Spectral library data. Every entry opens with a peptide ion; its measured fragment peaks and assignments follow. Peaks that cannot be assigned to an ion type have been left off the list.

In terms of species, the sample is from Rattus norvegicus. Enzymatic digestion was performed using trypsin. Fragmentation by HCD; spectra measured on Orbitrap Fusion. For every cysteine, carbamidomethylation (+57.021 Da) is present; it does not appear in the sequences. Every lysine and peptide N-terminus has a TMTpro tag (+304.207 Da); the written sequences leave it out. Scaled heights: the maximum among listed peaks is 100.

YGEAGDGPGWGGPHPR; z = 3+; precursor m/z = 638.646
peak 155.08 13.8 internal-GP
peak 159.09 64.1 W immonium
peak 173.06 6.4 internal-GD
peak 175.12 28.5 y1
peak 207.12 6.5 internal-PH-CO
peak 212.10 9.5 internal-GPG
peak 230.08 4.5 internal-GDG
peak 235.12 8.3 internal-PH
peak 244.09 5.5 internal-AGD
peak 254.16 4.2 y2-H2O
peak 255.15 8.5 y2-NH3
peak 272.17 59.4 y2
peak 305.21 14.4 intact tag
peak 349.16 15.7 internal-GGPH
peak 395.19 8.4 y7-NH3++
peak 409.23 5.5 y3
peak 440.28 10.6 a1
peak 468.28 30.4 b1
peak 480.74 3.8 y9++
peak 506.28 14.5 y4
peak 525.30 21.1 b2
peak 563.31 22.0 y5
peak 603.30 8.3 y6-NH3
peak 620.33 100.0 y6
peak 626.35 10.6 a3
peak 654.34 58.0 b3
peak 707.37 4.6 b4-H2O
peak 725.38 15.7 b4
peak 782.40 9.3 b5
peak 806.41 25.4 y7
peak 863.43 36.4 y8
peak 897.43 23.4 b6
peak 954.45 18.2 b7
peak 960.48 12.3 y9
peak 1017.50 9.2 y10
peak 1108.52 4.7 b9
ID confidence: 99%

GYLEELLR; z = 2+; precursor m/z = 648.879
peak 136.08 11.4 Y immonium
peak 157.11 5.4 y1-H2O
peak 158.09 27.4 y1-NH3
peak 175.12 100.0 y1
peak 199.18 5.3 internal-LL-CO
peak 215.14 5.2 internal-LE-CO
peak 227.18 6.9 internal-LL
peak 243.13 11.0 internal-LE
peak 259.09 11.0 internal-EE
peak 271.18 16.0 y2-NH3
peak 288.20 9.5 y2
peak 305.21 15.6 intact tag
peak 354.17 5.4 internal-LEE-H2O
peak 362.24 12.7 b1
peak 372.18 15.4 internal-LEE
peak 384.26 7.7 y3-NH3
peak 401.29 40.5 y3
peak 406.20 4.1 internal-YLE
peak 497.30 7.8 a2
peak 512.32 7.8 y4-H2O
peak 525.30 28.9 b2
peak 530.33 49.2 y4
peak 535.24 4.2 internal-YLEE
peak 610.39 6.8 a3
peak 638.38 29.8 b3
peak 659.37 7.3 y5
peak 739.43 4.9 a4
peak 767.43 29.7 b4
peak 772.46 8.6 y6
peak 868.47 8.7 a5
peak 896.47 53.2 b5
peak 935.52 4.5 y7
peak 1009.55 9.9 b6
ID confidence: 99%

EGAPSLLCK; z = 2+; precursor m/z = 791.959
peak 167.08 3.5 internal-PS-H2O
peak 185.09 3.5 internal-PS
peak 280.17 9.0 internal-PSL-H2O
peak 298.18 8.5 internal-PSL
peak 305.21 31.9 intact tag
peak 406.26 24.6 a1
peak 411.26 4.6 internal-PSLL
peak 434.26 81.2 b1
peak 451.32 48.9 y1
peak 491.28 62.1 b2
peak 534.32 61.7 a3
peak 562.32 100.0 b3
peak 571.29 2.9 internal-PSLLC
peak 594.33 2.9 y2-NH3
peak 611.35 64.1 y2
peak 659.37 3.6 b4
peak 724.43 34.7 y3
peak 728.39 7.9 b5-H2O
peak 746.40 28.6 b5
peak 831.49 10.7 a6
peak 837.52 13.4 y4
peak 841.47 11.2 b6-H2O
peak 859.48 23.3 b6
peak 924.55 5.2 y5
peak 944.57 4.7 a7
peak 972.57 18.7 b7
peak 1003.60 3.5 y6-H2O
peak 1021.60 53.4 y6
peak 1092.65 4.5 y7
peak 1132.61 3.3 b8
peak 1149.66 12.9 y8
ID confidence: 99%

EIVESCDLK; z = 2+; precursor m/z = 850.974
peak 213.16 1.8 internal-IV
peak 276.07 2.0 internal-CD
peak 305.21 18.5 intact tag
peak 363.10 3.9 internal-SCD
peak 406.26 19.7 a1
peak 434.26 100.0 b1
peak 451.32 44.0 y1
peak 492.14 2.0 internal-ESCD
peak 519.35 17.0 a2
peak 547.34 50.5 b2
peak 564.40 44.2 y2
peak 618.41 6.7 a3
peak 646.41 31.3 b3
peak 679.43 9.4 y3
peak 747.46 3.9 a4
peak 775.45 24.9 b4
peak 839.46 5.2 y4
peak 844.48 2.2 b5-H2O
peak 862.48 8.2 b5
peak 926.49 14.7 y5
peak 994.53 3.7 a6
peak 1022.52 3.2 b6
peak 1037.53 2.9 y6-H2O
peak 1055.54 11.1 y6
peak 1119.54 2.6 b7-H2O
peak 1137.54 26.9 b7
peak 1154.61 6.5 y7
peak 1250.63 6.4 b8
peak 1267.69 2.8 y8
ID confidence: 99%